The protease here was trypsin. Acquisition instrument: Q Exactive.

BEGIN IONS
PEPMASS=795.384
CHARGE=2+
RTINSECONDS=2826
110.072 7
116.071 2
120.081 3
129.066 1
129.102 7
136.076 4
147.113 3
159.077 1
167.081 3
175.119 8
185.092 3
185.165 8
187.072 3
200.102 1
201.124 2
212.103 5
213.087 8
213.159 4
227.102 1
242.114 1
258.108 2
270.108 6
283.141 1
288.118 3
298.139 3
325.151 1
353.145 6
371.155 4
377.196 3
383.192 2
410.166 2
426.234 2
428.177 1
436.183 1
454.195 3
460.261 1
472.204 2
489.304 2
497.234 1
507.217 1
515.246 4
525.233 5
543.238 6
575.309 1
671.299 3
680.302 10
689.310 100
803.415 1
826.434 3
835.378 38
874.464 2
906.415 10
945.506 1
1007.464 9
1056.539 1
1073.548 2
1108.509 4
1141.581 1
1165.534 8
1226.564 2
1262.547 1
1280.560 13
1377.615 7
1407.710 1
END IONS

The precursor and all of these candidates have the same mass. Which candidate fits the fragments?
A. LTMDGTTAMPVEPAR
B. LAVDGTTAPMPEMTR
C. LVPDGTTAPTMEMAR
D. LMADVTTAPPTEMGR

Choice C, LVPDGTTAPTMEMAR.

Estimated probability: 99%
Annotated peaks:
- 159.077: internal GT
- 175.119: y1
- 185.092: internal PD-CO
- 185.165: a2
- 213.087: internal PD
- 213.159: b2
- 270.108: internal PDG
- 371.155: internal PDGT
- 377.196: y3
- 472.204: internal PDGTT
- 543.238: internal PDGTTA
- 680.302: y13-H2O++
- 689.310: y13++
- 835.378: y7
- 906.415: y8
- 1007.464: y9
- 1108.509: y10
- 1165.534: y11
- 1262.547: y12-H2O
- 1280.560: y12
- 1377.615: y13
Probably mixed in: ADTLKPEAPNPDTDAYAHESELDAHLQTK, charge 4, m/z 795.13; its peaks: y1 147.113, b2 187.072, b3 288.118, y4 489.304, b8 826.434, y10 1141.581